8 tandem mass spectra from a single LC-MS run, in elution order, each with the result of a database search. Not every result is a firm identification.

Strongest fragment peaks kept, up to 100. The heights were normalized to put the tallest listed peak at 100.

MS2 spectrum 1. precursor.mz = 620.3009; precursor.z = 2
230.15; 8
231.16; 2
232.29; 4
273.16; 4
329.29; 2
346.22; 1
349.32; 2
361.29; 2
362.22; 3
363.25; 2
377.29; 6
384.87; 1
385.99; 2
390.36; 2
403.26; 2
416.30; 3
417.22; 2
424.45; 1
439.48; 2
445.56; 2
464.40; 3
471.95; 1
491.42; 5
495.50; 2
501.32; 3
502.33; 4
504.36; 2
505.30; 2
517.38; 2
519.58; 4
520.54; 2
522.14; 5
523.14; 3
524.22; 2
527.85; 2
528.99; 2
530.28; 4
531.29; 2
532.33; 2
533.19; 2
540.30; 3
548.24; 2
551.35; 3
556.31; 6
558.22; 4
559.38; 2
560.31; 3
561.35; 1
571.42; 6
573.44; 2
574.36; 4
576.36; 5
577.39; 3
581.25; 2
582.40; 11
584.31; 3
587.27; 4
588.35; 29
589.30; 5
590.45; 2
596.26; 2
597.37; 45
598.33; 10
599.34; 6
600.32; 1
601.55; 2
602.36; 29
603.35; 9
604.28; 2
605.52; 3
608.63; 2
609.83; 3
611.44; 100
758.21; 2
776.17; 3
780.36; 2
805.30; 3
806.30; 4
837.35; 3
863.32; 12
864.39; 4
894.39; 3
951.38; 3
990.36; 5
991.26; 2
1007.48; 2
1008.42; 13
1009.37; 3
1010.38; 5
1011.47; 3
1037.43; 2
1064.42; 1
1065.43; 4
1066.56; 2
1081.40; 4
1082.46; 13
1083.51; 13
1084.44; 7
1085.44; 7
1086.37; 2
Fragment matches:
| m/z | ion |
|---|---|
| 232.29 | y2 +GR |
| 574.36 | y8 |
| 863.32 | y11 +SSS(fo) |
| 377.29 | b1 +(tmt)-F |
| 551.35 | b3 +SS |
| 837.35 | b7 |
| 894.39 | b8 +G |
| 951.38 | b9 +G |
| 1008.42 | b10 +G |
| 1065.43 | b11 +G |
| 758.21 | y10-H2O |
| 990.36 | b10-H2O |
| 349.32 | a1 |
| 611.44 | precursor-H2O(2+) |
| 864.39 | y11 13C |
| 991.26 | b10-H2O 13C |
| 1009.37 | b10 13C |
| 1066.56 | b11 13C |
Sequences that fit:
#1 (tmt)-FSSS(fo)GGGGGGGR (0.50)
#2 (tmt)-FSS(fo)SGGGGGGGR (0.35)
#3 another sequence or form (0.15)
The site of the modification is ambiguous.
Measured neutral mass: 1238.587 Da

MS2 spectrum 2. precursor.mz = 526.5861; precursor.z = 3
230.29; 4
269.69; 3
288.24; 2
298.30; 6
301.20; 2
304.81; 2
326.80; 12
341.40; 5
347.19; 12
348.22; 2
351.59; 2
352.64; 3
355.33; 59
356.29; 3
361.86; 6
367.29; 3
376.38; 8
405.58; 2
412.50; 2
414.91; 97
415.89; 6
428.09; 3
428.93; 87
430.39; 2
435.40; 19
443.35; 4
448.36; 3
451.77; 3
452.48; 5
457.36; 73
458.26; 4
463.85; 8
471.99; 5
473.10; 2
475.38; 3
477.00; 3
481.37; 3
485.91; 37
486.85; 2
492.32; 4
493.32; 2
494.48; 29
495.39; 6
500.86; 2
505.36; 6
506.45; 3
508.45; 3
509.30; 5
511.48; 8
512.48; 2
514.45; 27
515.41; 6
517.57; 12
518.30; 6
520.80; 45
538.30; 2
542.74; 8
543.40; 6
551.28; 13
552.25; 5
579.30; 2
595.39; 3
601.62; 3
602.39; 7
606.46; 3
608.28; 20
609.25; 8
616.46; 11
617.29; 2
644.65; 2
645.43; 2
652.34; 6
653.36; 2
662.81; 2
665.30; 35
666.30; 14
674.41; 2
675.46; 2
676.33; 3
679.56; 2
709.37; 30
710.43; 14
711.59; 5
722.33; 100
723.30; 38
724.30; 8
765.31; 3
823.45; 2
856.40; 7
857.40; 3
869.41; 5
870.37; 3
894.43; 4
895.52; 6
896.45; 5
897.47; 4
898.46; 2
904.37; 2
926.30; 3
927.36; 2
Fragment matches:
| m/z | ion |
|---|---|
| 347.19 | y3 +GS(fo)R |
| 551.28 | y5 +GF |
| 608.28 | y6 +G |
| 665.30 | y7 +G |
| 722.33 | y8 +G |
| 869.41 | y9 +F |
| 435.40 | y9(2+) |
| 367.29 | b1 +(tmt)-H |
| 481.37 | b3 +GG |
| 538.30 | b4 +G |
| 595.39 | b5 +G |
| 652.34 | b6 +G |
| 326.80 | b6(2+) |
| 709.37 | b7 +G |
| 355.33 | b7(2+) |
| 856.40 | b8 +F |
| 428.93 | b8(2+) |
| 457.36 | b9(2+) +G |
| 485.91 | b10(2+) +G |
| 514.45 | b11(2+) +G |
| 542.74 | b12(2+) +G |
| 616.46 | b13(2+) +F |
| 552.25 | y5 13C |
| 609.25 | y6 13C |
| 653.36 | b6 13C |
| 666.30 | y7 13C |
| 710.43 | b7 13C |
| 723.30 | y8 13C |
| 857.40 | b8 13C |
| 870.37 | y9 13C |
Sequences that fit:
#1 (tmt)-HGGGGGGFGGGGFGS(fo)R (0.85)
#2 another sequence or form (0.15)
Matched intensity: 61% | Measured neutral mass: 1576.736 Da

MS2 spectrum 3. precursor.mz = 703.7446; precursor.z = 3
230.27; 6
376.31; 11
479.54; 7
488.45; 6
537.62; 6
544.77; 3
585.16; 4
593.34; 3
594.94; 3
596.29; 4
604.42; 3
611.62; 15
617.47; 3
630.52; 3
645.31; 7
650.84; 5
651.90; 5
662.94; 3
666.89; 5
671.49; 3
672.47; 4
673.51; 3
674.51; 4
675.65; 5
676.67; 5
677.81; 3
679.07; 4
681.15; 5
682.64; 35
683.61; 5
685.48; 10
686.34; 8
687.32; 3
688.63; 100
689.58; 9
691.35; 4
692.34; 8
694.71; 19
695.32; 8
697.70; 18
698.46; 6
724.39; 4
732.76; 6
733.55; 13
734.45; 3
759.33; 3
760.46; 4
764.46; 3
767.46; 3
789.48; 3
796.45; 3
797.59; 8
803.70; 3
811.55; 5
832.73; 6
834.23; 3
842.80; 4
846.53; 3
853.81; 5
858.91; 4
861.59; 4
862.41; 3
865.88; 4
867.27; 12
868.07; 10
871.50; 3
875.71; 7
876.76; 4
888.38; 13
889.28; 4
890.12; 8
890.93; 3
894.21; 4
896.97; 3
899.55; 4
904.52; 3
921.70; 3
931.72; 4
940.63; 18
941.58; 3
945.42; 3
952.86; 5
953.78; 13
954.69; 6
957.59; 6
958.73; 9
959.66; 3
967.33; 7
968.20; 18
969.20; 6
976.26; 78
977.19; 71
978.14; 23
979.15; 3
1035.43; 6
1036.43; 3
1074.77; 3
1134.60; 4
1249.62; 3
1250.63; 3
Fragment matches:
| m/z | ion |
|---|---|
| 376.31 | y1 +K(tmt) |
| 733.55 | y2 +K(tmt) |
| 846.53 | y3 +I |
| 1074.77 | y5 +VT(fo) |
| 611.62 | y6(2+) +F |
| 797.59 | y9(2+) +ENE |
| 890.12 | y11(2+) +NA |
| 645.31 | b4 |
| 759.33 | b5 +N |
| 888.38 | b6 +E |
| 1035.43 | b7 +F |
| 1134.60 | b8 +V |
| 688.63 | b10(2+) +T(fo)I |
| 867.27 | b11(2+) +K(tmt) |
| 958.73 | y4-NH3 |
| 734.45 | y2 13C |
| 889.28 | b6 13C |
| 959.66 | y4-NH3 13C |
| 1036.43 | b7 13C |
Sequences that fit:
#1 (tmt)-TNAENEFVT(fo)IK(tmt)K(tmt) (0.90)
Matched intensity: 27% | Measured neutral mass: 2108.212 Da

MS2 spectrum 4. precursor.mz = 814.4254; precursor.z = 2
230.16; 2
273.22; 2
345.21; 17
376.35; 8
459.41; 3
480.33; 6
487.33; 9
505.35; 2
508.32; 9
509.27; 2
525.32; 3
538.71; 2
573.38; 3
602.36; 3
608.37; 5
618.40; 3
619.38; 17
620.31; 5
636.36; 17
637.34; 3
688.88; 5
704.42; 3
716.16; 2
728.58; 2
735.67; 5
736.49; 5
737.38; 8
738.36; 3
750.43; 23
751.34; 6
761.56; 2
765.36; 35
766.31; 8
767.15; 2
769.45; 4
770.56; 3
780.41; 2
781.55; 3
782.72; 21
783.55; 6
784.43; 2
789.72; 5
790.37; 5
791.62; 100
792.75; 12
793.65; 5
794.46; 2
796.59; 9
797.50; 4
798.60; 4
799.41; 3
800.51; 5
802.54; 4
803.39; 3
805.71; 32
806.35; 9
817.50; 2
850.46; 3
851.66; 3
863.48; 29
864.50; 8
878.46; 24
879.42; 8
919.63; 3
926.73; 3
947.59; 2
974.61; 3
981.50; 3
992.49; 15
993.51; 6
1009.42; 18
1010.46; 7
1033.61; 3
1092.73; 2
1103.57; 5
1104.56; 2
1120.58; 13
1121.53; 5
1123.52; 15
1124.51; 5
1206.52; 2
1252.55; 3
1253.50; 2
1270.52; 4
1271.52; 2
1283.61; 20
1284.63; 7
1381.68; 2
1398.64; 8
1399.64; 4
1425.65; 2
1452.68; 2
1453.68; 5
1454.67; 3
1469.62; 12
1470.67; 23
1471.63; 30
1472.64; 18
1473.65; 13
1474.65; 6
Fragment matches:
| m/z | ion |
|---|---|
| 376.35 | y1 +K(tmt) |
| 505.35 | y2 +T(fo) |
| 619.38 | y3 +N |
| 750.43 | y4 +M |
| 863.48 | y5 +L |
| 992.49 | y6 +E |
| 1120.58 | y7 +Q |
| 1283.61 | y8 +Y |
| 345.21 | b1 +(tmt)-D |
| 508.32 | b2 +Y |
| 636.36 | b3 +Q |
| 765.36 | b4 +E |
| 878.46 | b5 +L |
| 1009.42 | b6 +M |
| 1123.52 | b7 +N |
| 1252.55 | b8 +T(fo) |
| 487.33 | y2-H2O |
| 602.36 | y3-NH3 |
| 974.61 | y6-H2O |
| 1103.57 | y7-NH3 |
| 618.40 | b3-H2O |
| 480.33 | a2 |
| 608.37 | a3 |
| 737.38 | a4 |
| 850.46 | a5 |
| 981.50 | a6 |
| 805.71 | precursor-H2O(2+) |
| 509.27 | b2 13C |
| 620.31 | y3 13C |
| 637.34 | b3 13C |
| 751.34 | y4 13C |
| 766.31 | b4 13C |
| 864.50 | y5 13C |
| 879.42 | b5 13C |
| 993.51 | y6 13C |
| 1010.46 | b6 13C |
| 1104.56 | y7-NH3 13C |
| 1121.53 | y7 13C |
| 1124.51 | b7 13C |
| 1253.50 | b8 13C |
| 1284.63 | y8 13C |
Sequences that fit:
#1 (tmt)-DYQELMNT(fo)K(tmt) (0.90)
Matched intensity: 51% | Measured neutral mass: 1626.836 Da

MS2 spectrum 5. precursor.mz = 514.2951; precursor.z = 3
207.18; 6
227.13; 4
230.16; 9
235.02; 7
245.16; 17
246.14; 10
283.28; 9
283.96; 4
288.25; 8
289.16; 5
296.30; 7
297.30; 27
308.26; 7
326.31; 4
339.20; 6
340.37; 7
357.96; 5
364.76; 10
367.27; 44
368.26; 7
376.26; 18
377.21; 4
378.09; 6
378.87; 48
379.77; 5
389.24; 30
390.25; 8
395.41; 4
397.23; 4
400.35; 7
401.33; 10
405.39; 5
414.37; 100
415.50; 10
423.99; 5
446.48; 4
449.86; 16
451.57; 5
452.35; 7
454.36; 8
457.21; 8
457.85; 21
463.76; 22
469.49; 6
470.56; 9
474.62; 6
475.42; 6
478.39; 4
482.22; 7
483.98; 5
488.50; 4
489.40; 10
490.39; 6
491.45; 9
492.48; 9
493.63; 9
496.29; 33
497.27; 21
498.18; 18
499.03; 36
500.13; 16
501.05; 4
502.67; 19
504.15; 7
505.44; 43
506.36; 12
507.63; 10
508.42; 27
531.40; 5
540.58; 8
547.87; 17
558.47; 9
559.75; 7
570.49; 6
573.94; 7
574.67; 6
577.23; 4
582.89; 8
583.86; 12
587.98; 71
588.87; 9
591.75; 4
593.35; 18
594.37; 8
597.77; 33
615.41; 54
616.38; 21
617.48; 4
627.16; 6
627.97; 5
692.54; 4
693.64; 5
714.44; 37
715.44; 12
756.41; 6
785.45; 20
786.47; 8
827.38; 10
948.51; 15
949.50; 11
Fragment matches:
| m/z | ion |
|---|---|
| 288.25 | y2 +LR |
| 401.33 | y3 +L |
| 615.41 | y5 +S(fo)V |
| 308.26 | y5(2+) |
| 714.44 | y6 +V |
| 785.45 | y7 +A |
| 948.51 | y8 +Y |
| 587.98 | y10(2+) +PE |
| 367.27 | b1 +(tmt)-H |
| 593.35 | b3 +PE |
| 297.30 | b3(2+) |
| 756.41 | b4 +Y |
| 378.87 | b4(2+) |
| 827.38 | b5 +A |
| 414.37 | b5(2+) |
| 463.76 | b6(2+) +V |
| 339.20 | a1 |
| 508.42 | precursor-H2O(3+) |
| 368.26 | b1 13C |
| 594.37 | b3 13C |
| 616.38 | y5 13C |
| 715.44 | y6 13C |
| 786.47 | y7 13C |
| 949.50 | y8 13C |
Sequences that fit:
#1 (tmt)-HPEYAVS(fo)VLLR (0.90)
Matched intensity: 44% | Measured neutral mass: 1539.863 Da

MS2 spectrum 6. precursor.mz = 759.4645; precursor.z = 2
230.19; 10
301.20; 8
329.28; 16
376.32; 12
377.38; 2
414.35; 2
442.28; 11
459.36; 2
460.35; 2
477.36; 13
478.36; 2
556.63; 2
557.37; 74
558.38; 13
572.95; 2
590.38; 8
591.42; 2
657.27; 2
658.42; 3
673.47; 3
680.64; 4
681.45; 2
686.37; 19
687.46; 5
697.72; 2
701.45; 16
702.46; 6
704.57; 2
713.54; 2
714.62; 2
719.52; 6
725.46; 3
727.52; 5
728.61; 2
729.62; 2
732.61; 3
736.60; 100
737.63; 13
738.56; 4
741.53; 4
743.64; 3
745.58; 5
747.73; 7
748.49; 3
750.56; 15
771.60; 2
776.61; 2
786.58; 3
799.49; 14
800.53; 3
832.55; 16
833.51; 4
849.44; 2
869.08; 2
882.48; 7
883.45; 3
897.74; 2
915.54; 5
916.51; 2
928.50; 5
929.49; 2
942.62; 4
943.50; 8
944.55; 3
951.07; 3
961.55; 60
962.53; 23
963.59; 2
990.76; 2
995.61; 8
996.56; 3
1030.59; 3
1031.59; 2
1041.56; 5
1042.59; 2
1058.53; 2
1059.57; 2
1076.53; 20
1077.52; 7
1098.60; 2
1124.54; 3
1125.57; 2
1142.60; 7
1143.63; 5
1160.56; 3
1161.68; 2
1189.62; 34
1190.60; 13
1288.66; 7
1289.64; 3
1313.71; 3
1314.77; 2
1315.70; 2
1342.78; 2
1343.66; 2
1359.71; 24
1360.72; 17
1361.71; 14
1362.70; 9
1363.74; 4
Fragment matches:
| m/z | ion |
|---|---|
| 376.32 | y1 +K(tmt) |
| 477.36 | y2 +T |
| 590.38 | y3 +L |
| 719.52 | y4 +T(fo) |
| 832.55 | y5 +L |
| 961.55 | y6 +E |
| 1076.53 | y7 +D |
| 1189.62 | y8 +L |
| 329.28 | b1 +(tmt)-V |
| 442.28 | b2 +L |
| 557.37 | b3 +D |
| 686.37 | b4 +E |
| 799.49 | b5 +L |
| 928.50 | b6 +T(fo) |
| 1041.56 | b7 +L |
| 1142.60 | b8 +T |
| 459.36 | y2-H2O |
| 460.35 | y2-NH3 |
| 701.45 | y4-H2O |
| 943.50 | y6-H2O |
| 1058.53 | y7-H2O |
| 301.20 | a1 |
| 414.35 | a2 |
| 658.42 | a4 |
| 750.56 | precursor-H2O(2+) |
| 377.38 | y1 13C |
| 478.36 | y2 13C |
| 558.38 | b3 13C |
| 591.42 | y3 13C |
| 687.46 | b4 13C |
| 800.53 | b5 13C |
| 833.51 | y5 13C |
| 929.49 | b6 13C |
| 962.53 | y6 13C |
| 1042.59 | b7 13C |
| 1077.52 | y7 13C |
| 1143.63 | b8 13C |
| 1190.60 | y8 13C |
Sequences that fit:
#1 (tmt)-VLDELT(fo)LTK(tmt) (0.90)
Matched intensity: 57% | Measured neutral mass: 1516.914 Da

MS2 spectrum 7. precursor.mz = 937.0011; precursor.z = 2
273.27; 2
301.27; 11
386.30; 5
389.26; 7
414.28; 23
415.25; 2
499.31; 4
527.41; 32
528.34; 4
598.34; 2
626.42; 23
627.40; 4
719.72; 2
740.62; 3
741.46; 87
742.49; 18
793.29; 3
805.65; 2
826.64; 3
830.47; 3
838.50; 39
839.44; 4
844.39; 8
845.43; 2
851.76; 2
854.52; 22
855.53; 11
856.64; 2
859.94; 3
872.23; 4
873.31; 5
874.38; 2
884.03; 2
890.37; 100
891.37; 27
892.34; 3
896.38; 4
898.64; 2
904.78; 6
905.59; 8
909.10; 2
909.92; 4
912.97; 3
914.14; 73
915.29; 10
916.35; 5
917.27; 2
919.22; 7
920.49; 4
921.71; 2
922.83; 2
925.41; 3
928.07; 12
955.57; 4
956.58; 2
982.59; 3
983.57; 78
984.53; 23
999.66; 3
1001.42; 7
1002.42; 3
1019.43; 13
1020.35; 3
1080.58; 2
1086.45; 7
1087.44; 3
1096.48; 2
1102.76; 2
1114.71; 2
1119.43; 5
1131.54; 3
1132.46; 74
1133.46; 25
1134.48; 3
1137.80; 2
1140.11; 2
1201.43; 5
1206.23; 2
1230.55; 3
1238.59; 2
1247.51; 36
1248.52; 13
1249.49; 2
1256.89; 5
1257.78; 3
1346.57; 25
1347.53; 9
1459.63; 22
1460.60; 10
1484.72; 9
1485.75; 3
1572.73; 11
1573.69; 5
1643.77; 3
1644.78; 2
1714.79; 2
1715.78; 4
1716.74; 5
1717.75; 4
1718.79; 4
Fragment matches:
| m/z | ion |
|---|---|
| 389.26 | y3 +S(fo)VR |
| 793.29 | y7 |
| 890.37 | y8 +P |
| 1019.43 | y9 +E |
| 1132.46 | y10 +L |
| 1247.51 | y11 +D |
| 1346.57 | y12 +V |
| 1459.63 | y13 +L |
| 1572.73 | y14 +I |
| 301.27 | b1 +(tmt)-A |
| 414.28 | b2 +I |
| 527.41 | b3 +L |
| 626.42 | b4 +V |
| 741.46 | b5 +D |
| 854.52 | b6 +L |
| 983.57 | b7 +E |
| 1080.58 | b8 +P |
| 1238.59 | b10 +GT |
| 1484.72 | b12 +MD |
| 873.31 | y8-NH3 |
| 1001.42 | y9-H2O |
| 1230.55 | y11-NH3 |
| 273.27 | a1 |
| 386.30 | a2 |
| 499.31 | a3 |
| 598.34 | a4 |
| 955.57 | a7 |
| 928.07 | precursor-H2O(2+) |
| 415.25 | b2 13C |
| 528.34 | b3 13C |
| 627.40 | b4 13C |
| 742.49 | b5 13C |
| 855.53 | b6 13C |
| 874.38 | y8-NH3 13C |
| 891.37 | y8 13C |
| 984.53 | b7 13C |
| 1020.35 | y9 13C |
| 1133.46 | y10 13C |
| 1248.52 | y11 13C |
| 1347.53 | y12 13C |
| 1460.60 | y13 13C |
| 1485.75 | b12 13C |
| 1573.69 | y14 13C |
Sequences that fit:
#1 (tmt)-AILVDLEPGTMDS(fo)VR (0.85)
#2 another sequence or form (0.15)
Matched intensity: 72% | Measured neutral mass: 1871.988 Da

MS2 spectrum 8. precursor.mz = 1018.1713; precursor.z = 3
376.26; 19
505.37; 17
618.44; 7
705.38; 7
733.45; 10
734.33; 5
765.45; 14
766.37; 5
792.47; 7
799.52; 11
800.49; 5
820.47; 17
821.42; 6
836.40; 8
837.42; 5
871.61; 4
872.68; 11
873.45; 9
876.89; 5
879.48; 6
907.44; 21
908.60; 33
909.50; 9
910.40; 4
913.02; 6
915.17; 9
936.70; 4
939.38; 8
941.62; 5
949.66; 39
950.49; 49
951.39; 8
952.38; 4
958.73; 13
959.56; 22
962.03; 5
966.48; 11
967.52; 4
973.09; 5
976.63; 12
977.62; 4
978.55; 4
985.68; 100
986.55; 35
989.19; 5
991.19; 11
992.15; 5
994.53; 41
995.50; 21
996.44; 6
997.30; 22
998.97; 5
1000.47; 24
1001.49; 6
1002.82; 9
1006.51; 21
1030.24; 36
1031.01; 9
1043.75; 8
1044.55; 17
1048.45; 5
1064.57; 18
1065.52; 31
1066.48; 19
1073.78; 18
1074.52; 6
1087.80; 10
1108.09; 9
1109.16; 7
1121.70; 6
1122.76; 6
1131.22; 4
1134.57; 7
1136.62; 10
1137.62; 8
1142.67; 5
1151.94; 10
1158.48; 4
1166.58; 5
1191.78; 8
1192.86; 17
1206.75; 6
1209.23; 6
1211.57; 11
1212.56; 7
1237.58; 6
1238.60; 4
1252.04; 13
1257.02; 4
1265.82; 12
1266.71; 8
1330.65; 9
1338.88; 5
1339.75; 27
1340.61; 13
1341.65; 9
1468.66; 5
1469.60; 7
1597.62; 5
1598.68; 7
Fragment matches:
| m/z | ion |
|---|---|
| 376.26 | y1 +K(tmt) |
| 505.37 | y2 +E |
| 618.44 | y3 +L |
| 733.45 | y4 +S(fo) |
| 820.47 | y5 +S |
| 907.44 | y6 +S |
| 994.53 | y7 +S |
| 1065.52 | y8 +A |
| 1136.62 | y9 +A |
| 1237.58 | y10 +T |
| 765.45 | b4 |
| 836.40 | b5 +A |
| 949.66 | b6 +L |
| 1064.57 | b7 +D |
| 1211.57 | b8 +F |
| 1468.66 | b10 +EQ |
| 799.52 | b11(2+) +E |
| 908.60 | b13(2+) +M(ox)A |
| 1030.24 | b16(2+) +TAA |
| 1073.78 | b17(2+) +S |
| 985.68 | b15-H2O(2+) |
| 1108.09 | b18-H2O(2+) |
| 1265.82 | b21-H2O(2+) |
| 734.33 | y4 13C |
| 766.37 | b4 13C |
| 821.42 | y5 13C |
| 837.42 | b5 13C |
| 995.50 | y7 13C |
| 1066.48 | y8 13C |
| 1137.62 | y9 13C |
| 1212.56 | b8 13C |
| 1238.60 | y10 13C |
Sequences that fit:
#1 (tmt)-LC(cam)YVALDFEQEM(ox)ATAASSSS(fo)LEK(tmt) (0.35)
#2 (tmt)-LC(cam)YVALDFEQEM(ox)ATAASSS(fo)SLEK(tmt) (0.30)
#3 (tmt)-LC(cam)YVALDFEQEM(ox)ATAASS(fo)SSLEK(tmt) (0.20)
#4 another sequence or form (0.15)
The site of the modification is ambiguous.
Measured neutral mass: 3051.492 Da

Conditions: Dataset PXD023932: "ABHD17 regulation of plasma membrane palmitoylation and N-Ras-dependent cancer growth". Material from Homo sapiens was analysed. Experimental condition: strain: OCI-AML3; material: cells. Proteolysis: trypsin. Fragmentation: CID. MS2 resolution: low (0.5 m/z tolerance).